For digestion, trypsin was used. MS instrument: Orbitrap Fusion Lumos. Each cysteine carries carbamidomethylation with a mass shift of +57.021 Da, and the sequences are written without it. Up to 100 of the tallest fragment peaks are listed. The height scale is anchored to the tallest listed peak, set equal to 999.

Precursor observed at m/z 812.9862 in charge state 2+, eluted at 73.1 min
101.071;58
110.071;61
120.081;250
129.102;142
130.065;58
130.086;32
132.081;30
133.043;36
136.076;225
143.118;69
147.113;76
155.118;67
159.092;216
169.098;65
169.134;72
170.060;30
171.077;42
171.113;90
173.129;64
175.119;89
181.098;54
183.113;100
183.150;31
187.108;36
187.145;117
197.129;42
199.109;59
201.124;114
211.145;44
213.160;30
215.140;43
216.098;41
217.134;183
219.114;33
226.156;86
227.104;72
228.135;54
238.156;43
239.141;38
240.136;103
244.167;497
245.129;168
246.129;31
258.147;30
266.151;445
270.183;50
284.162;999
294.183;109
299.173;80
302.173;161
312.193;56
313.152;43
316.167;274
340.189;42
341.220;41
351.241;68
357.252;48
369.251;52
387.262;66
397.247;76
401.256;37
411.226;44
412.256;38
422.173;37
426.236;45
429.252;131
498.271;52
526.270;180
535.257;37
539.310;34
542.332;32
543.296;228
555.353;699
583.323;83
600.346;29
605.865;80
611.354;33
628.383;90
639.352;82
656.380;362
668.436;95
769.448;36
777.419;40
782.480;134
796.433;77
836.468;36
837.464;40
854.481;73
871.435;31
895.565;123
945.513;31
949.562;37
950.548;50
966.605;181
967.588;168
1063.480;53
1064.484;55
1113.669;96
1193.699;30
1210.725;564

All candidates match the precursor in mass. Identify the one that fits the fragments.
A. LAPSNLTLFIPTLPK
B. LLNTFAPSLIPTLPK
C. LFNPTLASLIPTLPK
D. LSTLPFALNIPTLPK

Which one? D, LSTLPFALNIPTLPK.

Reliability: 0.99
Identified fragments: 147.11 (y1), 244.17 (y2), 357.25 (y3), 555.35 (y5), 668.44 (y6), 782.48 (y7), 895.57 (y8), 966.61 (y9), 1113.67 (y10), 1210.73 (y11), 605.87 (y11²⁺), 201.12 (b2), 302.17 (b3), 129.10 (y1-H2O), 130.09 (y1-NH3), 226.16 (y2-H2O), 1193.70 (y11-NH3), 183.11 (b2-H2O), 284.16 (b3-H2O), 397.25 (b4-H2O), 173.13 (a2), 171.11 (int(PT-CO)), 181.10 (int(PT-H2O)), 183.15 (int(LP-CO)), 187.15 (int(TL-CO)), 197.13 (int(TL-H2O)), 199.11 (int(PT)), 211.15 (int(LP)), 215.14 (int(TL)), 217.13 (int(PF-CO)), 219.11 (int(FA)), 228.14 (int(LN)), 245.13 (int(PF)), 294.18 (int(TLP-H2O)), 299.17 (int(ALN)), 312.19 (int(TLP)), 316.17 (int(PFA)), 341.22 (int(LNI)), 412.26 (int(ALNI)), 426.24 (int(NIPT)), 429.25 (int(LPFA)), 543.30 (int(PFALN)), 656.38 (int(PFALNI)), 120.08 (F immonium)